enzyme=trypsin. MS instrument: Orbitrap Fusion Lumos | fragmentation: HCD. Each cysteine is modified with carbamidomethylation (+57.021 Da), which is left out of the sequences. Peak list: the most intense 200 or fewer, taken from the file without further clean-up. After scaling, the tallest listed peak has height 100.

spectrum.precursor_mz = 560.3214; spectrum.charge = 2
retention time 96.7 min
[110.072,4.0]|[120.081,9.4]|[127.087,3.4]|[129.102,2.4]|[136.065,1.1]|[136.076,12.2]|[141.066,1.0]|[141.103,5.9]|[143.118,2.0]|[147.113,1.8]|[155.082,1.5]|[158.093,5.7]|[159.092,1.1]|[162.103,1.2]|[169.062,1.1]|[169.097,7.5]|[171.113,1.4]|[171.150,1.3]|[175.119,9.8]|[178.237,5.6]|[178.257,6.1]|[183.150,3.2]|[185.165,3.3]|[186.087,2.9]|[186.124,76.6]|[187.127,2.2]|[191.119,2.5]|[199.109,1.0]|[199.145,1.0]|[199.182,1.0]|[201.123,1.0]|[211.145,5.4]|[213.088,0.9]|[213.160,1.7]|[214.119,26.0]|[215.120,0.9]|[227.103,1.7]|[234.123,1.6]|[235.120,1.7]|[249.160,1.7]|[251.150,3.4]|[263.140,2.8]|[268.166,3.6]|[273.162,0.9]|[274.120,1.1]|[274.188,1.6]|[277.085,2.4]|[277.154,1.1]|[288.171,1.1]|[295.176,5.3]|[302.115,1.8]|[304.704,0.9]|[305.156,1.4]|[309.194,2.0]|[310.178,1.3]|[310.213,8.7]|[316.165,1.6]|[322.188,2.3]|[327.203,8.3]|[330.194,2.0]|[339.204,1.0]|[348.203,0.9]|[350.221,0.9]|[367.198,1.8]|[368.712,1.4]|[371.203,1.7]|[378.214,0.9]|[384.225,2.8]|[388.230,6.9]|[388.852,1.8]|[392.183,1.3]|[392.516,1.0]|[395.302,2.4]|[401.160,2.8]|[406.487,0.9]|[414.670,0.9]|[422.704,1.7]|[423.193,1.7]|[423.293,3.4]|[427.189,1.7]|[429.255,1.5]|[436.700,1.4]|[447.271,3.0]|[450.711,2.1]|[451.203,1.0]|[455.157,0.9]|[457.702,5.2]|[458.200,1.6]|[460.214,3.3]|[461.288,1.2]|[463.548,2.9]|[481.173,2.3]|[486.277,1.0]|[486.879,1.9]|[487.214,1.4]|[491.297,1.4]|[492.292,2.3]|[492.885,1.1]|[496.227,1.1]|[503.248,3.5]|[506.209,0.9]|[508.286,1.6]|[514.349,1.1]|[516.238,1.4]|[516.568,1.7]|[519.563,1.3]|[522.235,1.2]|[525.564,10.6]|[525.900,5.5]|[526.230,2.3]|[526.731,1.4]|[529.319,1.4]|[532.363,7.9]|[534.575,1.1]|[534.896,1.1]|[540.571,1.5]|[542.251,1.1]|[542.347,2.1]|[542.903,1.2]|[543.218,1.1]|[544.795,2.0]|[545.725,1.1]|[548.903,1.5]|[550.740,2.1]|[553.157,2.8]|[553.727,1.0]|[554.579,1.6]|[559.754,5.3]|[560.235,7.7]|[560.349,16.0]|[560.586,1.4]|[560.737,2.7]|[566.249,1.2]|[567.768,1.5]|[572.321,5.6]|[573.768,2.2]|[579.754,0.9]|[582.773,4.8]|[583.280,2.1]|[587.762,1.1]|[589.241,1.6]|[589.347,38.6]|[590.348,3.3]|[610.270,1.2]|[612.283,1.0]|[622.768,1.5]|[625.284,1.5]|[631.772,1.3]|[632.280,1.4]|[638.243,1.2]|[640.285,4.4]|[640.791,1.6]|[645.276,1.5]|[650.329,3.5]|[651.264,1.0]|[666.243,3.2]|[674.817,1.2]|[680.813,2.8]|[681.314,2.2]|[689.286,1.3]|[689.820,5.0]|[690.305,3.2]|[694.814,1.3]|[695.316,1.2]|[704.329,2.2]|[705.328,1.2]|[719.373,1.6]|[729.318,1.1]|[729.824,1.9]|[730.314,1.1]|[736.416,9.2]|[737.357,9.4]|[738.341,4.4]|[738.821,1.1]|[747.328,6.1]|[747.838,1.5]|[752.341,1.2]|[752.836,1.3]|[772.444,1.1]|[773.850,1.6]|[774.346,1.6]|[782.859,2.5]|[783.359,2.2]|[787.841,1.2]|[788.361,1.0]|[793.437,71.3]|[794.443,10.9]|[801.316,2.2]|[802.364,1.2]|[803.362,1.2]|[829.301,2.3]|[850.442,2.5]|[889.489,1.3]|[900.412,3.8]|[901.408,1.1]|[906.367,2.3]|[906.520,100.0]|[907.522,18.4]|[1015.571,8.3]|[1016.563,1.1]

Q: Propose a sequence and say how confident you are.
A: NVLGFPGIFR
Confidence: 99%

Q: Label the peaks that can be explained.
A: y8 906.520, a2 186.124, y7 793.437, y5 589.347, b2 214.119, y8 isotope 907.522, y7 isotope 794.443, y1 175.119, immonium F 120.081, y6 736.416, b3 327.203, y1-NH3 158.093, y5-NH3 572.321, y5^2+ 295.176, int. PGI 268.166, int. PG-CO 127.087, y5 isotope 590.348, int. VL-CO 185.165, b4 384.225, y2 322.188, y4 492.292, a2 isotope 187.127, int. LG-CO 143.118, b3-H2O 309.194, b4-NH3 367.198, int. VL 213.160, int. PG 155.082, y6^2+ 368.712, int. LG 171.113, b3-NH3 310.178, y8-NH3 889.489, b2 isotope 215.120